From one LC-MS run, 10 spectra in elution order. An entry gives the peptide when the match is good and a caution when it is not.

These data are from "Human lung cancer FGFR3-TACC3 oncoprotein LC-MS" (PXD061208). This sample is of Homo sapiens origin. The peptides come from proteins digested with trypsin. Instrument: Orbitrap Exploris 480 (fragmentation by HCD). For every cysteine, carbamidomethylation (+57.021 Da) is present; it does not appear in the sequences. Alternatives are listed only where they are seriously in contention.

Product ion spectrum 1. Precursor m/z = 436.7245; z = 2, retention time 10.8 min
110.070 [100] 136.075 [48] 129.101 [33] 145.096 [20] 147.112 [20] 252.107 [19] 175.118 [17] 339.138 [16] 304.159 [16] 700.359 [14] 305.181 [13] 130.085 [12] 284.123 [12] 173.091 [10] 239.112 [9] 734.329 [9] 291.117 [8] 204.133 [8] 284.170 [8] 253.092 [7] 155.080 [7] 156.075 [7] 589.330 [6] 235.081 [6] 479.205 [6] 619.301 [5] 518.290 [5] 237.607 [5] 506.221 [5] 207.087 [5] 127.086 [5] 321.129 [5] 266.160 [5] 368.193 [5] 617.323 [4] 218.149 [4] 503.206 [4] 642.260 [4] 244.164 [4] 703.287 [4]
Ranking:
* TAE(-h2o)AGGVTGK, high, 85%
Assignments: y1-H2O at 129.101 | a2 at 145.096 | y1 at 147.112 | y8 at 700.359 | y3 at 305.181 | y1-NH3 at 130.085 | b3 at 284.123 | b2 at 173.091 | y2 at 204.133 | b2-H2O at 155.080 | y7 at 589.330 | y6 at 518.290

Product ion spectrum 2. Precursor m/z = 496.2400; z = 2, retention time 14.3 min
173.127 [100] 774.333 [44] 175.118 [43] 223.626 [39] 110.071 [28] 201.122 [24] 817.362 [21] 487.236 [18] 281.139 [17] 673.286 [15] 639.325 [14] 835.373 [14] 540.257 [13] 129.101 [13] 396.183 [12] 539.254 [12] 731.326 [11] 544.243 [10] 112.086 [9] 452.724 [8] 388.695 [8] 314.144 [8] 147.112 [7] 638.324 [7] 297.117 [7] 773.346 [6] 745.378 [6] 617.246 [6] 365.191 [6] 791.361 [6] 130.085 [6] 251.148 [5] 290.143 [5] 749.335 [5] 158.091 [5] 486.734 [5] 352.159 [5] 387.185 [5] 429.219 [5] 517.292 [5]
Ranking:
* SLTEDRDR, very high, 99%
Assignments: a2 at 173.127 | y6-NH3 at 774.333 | y1 at 175.118 | b2 at 201.122 | b7 at 817.362 | precursor-H2O++ at 487.236 | y4++ at 281.139 | y5-NH3 at 673.286 | y6++ at 396.183 | y4-NH3 at 544.243 | immonium R-NH3 at 112.086 | y7++ at 452.724 | y6-H2O at 773.346 | y6 at 791.361 | y2 at 290.143 | y1-NH3 at 158.091 | y3-NH3 at 429.219

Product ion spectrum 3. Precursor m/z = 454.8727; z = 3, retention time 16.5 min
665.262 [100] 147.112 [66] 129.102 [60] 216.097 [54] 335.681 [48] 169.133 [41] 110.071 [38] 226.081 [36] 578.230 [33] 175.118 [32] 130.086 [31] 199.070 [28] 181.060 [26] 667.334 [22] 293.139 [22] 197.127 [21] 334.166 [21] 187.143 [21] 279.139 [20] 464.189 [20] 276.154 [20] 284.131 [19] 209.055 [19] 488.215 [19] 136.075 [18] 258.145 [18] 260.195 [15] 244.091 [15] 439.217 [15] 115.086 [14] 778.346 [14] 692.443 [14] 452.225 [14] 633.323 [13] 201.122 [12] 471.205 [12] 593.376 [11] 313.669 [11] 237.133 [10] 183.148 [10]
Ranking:
* M(ox)KET(-h2o)PLSNCER, low, 55%
* M(ox)KE(-h2o)TPLSNCER, very low, 30%
Assignments (first sequence): y5 at 665.262 | y4 at 578.230 | y1 at 175.118 | b5++ at 293.139 | y3 at 464.189 | b5-H2O++ at 284.131 | b4 at 488.215 | y6 at 778.346 | y8-NH3++ at 471.205

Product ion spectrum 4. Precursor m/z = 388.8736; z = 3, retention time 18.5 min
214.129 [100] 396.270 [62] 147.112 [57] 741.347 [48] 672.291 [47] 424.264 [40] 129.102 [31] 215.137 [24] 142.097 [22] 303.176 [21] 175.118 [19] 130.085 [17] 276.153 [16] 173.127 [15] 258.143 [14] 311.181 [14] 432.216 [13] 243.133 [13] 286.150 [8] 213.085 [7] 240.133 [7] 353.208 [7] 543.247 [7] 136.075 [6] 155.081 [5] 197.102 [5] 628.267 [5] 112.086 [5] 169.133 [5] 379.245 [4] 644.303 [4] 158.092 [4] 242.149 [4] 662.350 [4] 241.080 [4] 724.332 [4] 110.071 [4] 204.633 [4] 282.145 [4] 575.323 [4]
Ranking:
* RGPLPT(-h2o)EEQR, low, 50%
* RGPLPTE(-h2o)EQR, low, 40%
Assignments (first sequence): b2 at 214.129 | a4 at 396.270 | y6 at 741.347 | b4 at 424.264 | y2 at 303.176 | y1 at 175.118 | b3 at 311.181 | y3 at 432.216 | y2-NH3 at 286.150 | int T(-h2o)E at 213.085 | y4-H2O at 543.247 | int GP at 155.081 | b2-NH3 at 197.102 | immonium R-NH3 at 112.086 | y1-NH3 at 158.092

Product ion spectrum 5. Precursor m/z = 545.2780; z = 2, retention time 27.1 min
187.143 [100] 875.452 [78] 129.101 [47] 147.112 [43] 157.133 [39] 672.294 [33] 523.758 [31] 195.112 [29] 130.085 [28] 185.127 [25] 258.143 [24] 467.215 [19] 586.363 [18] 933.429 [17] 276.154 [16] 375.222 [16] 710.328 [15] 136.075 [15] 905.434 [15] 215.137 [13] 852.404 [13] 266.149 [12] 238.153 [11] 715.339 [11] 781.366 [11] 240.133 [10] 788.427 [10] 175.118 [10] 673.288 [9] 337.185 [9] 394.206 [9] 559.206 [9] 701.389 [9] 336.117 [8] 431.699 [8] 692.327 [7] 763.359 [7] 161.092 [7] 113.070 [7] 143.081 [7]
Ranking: none found

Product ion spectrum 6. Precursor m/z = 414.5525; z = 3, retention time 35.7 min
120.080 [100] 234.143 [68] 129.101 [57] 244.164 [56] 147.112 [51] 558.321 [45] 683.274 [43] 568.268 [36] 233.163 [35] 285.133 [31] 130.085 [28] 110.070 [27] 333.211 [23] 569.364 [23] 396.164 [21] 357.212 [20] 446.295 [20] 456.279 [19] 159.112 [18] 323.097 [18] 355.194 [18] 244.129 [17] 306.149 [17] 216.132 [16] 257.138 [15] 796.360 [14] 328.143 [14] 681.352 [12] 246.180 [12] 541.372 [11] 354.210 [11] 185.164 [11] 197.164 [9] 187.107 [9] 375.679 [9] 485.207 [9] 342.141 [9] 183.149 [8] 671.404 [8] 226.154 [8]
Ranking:
* HFEAT(-h2o)DILVSK, low, 45%
* HFEATD(-h2o)ILVSK, very low, 35%
* HFE(-h2o)ATDILVSK, very low, 10%
Assignments (first sequence): immonium F at 120.080 | y2 at 234.143 | y1-H2O at 129.101 | y1 at 147.112 | b6 at 683.274 | b2 at 285.133 | y1-NH3 at 130.085 | immonium H at 110.070 | y3 at 333.211 | b3-H2O at 396.164 | y4 at 446.295 | int VS-CO at 159.112 | y2-H2O at 216.132 | a2 at 257.138 | b7 at 796.360 | y5-H2O at 541.372 | int VS at 187.107 | b4 at 485.207 | b6++ at 342.141

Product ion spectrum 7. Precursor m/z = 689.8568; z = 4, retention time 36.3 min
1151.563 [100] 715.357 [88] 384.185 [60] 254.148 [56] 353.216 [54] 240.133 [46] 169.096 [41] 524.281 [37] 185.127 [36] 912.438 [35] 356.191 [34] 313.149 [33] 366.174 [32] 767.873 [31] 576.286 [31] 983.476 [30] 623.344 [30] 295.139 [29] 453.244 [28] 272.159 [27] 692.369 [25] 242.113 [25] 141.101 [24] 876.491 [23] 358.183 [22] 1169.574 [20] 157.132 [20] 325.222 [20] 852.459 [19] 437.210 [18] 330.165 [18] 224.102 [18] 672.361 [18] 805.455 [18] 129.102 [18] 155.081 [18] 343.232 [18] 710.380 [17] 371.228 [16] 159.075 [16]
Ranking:
* LASVPAGGAVAVSAAPGSAAPAAGS(-h2o)APAAAEEK, low, 40%
Assignments: y13 at 1151.563 | y7 at 715.357 | int PGSAA at 384.185 | b3-H2O at 254.148 | b4-H2O at 353.216 | int AAP at 240.133 | int PA at 169.096 | b2 at 185.127 | y10 at 912.438 | int APGS at 313.149 | int PAAGS(-h2o) at 366.174 | y18++ at 767.873 | y13++ at 576.286 | y11 at 983.476 | int GS(-h2o)AP at 295.139 | int PAGGAV at 453.244 | b3 at 272.159 | int PGS at 242.113 | int PA-CO at 141.101 | b11-H2O at 876.491 | y7++ at 358.183 | a2 at 157.132 | int PAAGS(-h2o)A at 437.210 | int PGS-H2O at 224.102 | b10-H2O at 805.455 | y1-H2O at 129.102 | int PG at 155.081 | a4 at 343.232 | b4 at 371.228 | int AS at 159.075

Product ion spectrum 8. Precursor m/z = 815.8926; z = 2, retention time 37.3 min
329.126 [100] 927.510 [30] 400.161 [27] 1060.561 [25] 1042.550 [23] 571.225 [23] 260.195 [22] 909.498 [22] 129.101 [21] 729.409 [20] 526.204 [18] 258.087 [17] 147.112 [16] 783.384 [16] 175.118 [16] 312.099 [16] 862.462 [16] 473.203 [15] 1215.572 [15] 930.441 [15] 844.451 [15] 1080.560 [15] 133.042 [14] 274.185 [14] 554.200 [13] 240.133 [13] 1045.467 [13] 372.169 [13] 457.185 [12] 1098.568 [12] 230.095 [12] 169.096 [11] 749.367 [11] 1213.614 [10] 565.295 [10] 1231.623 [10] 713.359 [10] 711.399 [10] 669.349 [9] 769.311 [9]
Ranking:
* CPAAGNPTPSISW(diox)LK, high, 85%
Assignments: b3 at 329.126 | b4 at 400.161 | y9 at 1060.561 | y9-H2O at 1042.550 | b6 at 571.225 | y2 at 260.195 | y1-H2O at 129.101 | b2 at 258.087 | y1 at 147.112 | y7 at 862.462 | y7-H2O at 844.451 | a1 at 133.042 | b6-NH3 at 554.200 | int PAA at 240.133 | a4 at 372.169 | b5 at 457.185 | a2 at 230.095 | int PA at 169.096 | y11-H2O at 1213.614 | y4 at 565.295 | y11 at 1231.623

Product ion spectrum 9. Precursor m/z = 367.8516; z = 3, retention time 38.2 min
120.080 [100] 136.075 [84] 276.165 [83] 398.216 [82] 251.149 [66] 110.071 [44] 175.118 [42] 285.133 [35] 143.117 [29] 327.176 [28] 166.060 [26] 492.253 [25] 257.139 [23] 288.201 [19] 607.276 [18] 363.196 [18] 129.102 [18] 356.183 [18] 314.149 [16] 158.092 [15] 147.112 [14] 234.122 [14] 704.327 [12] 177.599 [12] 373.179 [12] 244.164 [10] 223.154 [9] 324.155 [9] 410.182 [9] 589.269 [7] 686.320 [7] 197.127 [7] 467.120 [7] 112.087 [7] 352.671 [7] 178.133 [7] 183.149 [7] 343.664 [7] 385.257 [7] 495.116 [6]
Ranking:
* IHFPDFS(-h2o)TR, low, 50%
* IHFPD(-h2o)FSTR, very low, 25%
Assignments (first sequence): immonium F at 120.080 | y2 at 276.165 | b3 at 398.216 | b2 at 251.149 | immonium H at 110.071 | y1 at 175.118 | int HF at 285.133 | y3-H2O at 327.176 | y4 at 492.253 | int HF-CO at 257.139 | y5 at 607.276 | y1-NH3 at 158.092 | y6 at 704.327 | a2 at 223.154 | y5-H2O at 589.269 | y6-H2O at 686.320 | immonium R-NH3 at 112.087 | y6++ at 352.671 | y6-H2O++ at 343.664

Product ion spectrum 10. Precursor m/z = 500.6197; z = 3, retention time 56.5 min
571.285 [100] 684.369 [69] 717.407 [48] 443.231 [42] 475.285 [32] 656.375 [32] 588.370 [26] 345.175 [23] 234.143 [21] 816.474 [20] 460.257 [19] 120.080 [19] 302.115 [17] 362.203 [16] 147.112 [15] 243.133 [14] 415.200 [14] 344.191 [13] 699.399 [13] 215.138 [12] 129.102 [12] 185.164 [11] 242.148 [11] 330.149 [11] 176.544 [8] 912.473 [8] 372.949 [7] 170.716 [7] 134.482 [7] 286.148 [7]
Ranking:
* M(ox)S(-h2o)LLQLVEILQSK, high, 85%
Assignments: b5 at 571.285 | b6 at 684.369 | y6 at 717.407 | b4 at 443.231 | y4 at 475.285 | a6 at 656.375 | y5 at 588.370 | y3-NH3 at 345.175 | y2 at 234.143 | y7 at 816.474 | y3 at 362.203 | y1 at 147.112 | int EI at 243.133 | y3-H2O at 344.191 | y6-H2O at 699.399 | int EI-CO at 215.138 | y1-H2O at 129.102 | int LQ at 242.148 | b3 at 330.149 | b8 at 912.473